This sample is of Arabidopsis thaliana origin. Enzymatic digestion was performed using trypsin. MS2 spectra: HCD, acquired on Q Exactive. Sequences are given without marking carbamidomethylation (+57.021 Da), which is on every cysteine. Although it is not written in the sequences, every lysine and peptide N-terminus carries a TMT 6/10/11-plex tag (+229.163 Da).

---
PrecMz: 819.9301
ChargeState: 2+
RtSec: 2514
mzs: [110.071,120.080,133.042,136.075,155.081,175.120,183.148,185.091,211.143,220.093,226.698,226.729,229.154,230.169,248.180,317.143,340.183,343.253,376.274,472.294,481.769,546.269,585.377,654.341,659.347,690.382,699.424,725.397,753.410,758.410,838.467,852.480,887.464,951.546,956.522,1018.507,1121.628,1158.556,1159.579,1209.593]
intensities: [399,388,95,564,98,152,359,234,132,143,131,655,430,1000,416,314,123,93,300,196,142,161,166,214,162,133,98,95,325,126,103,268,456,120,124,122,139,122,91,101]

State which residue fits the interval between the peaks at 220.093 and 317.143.
gap=97.050; residue=proline (P); residue mass=97.053

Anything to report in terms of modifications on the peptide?
No modifications to list.

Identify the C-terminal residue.
Asparagine (N).

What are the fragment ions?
{"220.093": "y2", "317.143": "y3", "654.341": "b3", "753.410": "b4", "852.480": "b5", "951.546": "b6", "340.183": "internal-ELP", "120.080": "imm(F)", "136.075": "imm(Y)", "230.169": "cleaved tag"}

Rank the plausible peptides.
FYNVVVEELPSN
Est. probability: 99%

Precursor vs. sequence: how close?
m/z calculated: 819.9325. Resulting error: -2.9 ppm.

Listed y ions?
y2 and y3.

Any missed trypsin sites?
Zero.

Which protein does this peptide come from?
Eukaryotic initiation factor 4A-1 (EIF4A1, P41376), residues 396 to 407 (not unique: other genes encoding it, 7).